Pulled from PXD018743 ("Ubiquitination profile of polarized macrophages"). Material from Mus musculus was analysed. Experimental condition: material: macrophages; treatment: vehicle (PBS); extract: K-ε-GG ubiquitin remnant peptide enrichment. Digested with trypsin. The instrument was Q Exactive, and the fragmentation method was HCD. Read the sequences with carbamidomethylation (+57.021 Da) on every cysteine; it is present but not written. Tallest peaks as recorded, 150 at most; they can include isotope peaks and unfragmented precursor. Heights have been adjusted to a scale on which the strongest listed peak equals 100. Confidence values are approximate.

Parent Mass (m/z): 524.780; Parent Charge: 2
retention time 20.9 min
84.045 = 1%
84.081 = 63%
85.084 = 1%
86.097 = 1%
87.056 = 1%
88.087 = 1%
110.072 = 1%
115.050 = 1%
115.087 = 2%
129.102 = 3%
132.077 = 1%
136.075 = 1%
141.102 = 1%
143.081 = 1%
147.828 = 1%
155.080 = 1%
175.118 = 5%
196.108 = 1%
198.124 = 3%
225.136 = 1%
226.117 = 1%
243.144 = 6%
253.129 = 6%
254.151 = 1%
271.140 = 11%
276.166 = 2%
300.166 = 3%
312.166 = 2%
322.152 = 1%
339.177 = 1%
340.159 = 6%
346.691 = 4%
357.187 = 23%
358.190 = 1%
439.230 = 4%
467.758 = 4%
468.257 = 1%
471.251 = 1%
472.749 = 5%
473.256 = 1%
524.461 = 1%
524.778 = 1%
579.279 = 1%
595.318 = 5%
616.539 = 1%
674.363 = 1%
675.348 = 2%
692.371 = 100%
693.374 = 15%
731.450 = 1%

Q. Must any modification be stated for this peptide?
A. Yes, the peptide has a diglycine remnant of ubiquitin on K2.

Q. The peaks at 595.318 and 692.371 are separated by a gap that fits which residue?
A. A gap of 97.053 fits proline (P), residue mass 97.053.

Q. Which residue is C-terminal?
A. Arginine, R.

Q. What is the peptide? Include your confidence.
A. NK[GG]PGVYTR
Reliability: high

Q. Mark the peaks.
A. a1 at 87.056; Y immonium at 136.075; int. PG at 155.080; y1 at 175.118; int. PGV at 254.151; y2 at 276.166; b2-H2O at 339.177; b2-NH3 at 340.159; y6^2+ at 346.691; b2 at 357.187; b2 iso1 at 358.190; y3 at 439.230; y7^2+ at 467.758; y7^2+ iso1 at 468.257; parent^2+ at 524.778; y5 at 595.318; y6-H2O at 674.363; y6-NH3 at 675.348; y6 at 692.371; y6 iso1 at 693.374

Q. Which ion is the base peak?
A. m/z 692.371 is due to y6, that is, the last 6 residues (PGVYTR), charge 1+.